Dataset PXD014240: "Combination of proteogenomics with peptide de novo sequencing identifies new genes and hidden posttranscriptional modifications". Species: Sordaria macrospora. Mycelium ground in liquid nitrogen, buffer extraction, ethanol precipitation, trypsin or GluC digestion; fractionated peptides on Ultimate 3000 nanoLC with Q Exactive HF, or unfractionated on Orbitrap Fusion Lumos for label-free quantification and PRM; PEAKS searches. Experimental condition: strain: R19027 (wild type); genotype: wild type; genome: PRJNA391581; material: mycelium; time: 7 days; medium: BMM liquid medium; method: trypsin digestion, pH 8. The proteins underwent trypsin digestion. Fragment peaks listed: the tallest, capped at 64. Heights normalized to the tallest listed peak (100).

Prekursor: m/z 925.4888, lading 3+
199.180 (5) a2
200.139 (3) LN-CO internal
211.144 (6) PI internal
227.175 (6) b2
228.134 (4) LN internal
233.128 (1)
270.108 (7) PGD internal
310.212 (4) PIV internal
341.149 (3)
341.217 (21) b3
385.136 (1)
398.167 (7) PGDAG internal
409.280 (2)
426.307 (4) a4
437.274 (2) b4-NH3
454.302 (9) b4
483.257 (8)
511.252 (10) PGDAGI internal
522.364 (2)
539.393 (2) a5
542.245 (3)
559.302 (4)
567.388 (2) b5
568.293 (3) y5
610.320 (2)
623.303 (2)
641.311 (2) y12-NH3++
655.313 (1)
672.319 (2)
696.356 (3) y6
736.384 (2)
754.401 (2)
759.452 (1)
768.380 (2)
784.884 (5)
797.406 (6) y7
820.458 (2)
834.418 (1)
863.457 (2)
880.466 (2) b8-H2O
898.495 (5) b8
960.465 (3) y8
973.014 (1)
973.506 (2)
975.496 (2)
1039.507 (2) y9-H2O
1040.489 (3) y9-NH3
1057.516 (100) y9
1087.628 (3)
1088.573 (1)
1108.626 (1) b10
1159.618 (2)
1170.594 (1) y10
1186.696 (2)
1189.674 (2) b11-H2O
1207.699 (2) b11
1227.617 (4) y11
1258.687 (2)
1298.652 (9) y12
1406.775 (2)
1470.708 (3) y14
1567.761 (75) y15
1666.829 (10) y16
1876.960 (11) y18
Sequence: LLNLLDDTPIVPGDAGIPYTQGHQAR, probability 99%
Molecular formula: C123H196N34O39; Calculated mass: 2773.4399 Da; Mass error: +1.7 ppm; Intensity explained: 84%; Bonds covered: 16 of 25; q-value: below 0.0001; Organism: Sordaria macrospora; Stretches of unproven order: D6-T8, P9-I10, G13-D14, G22-R26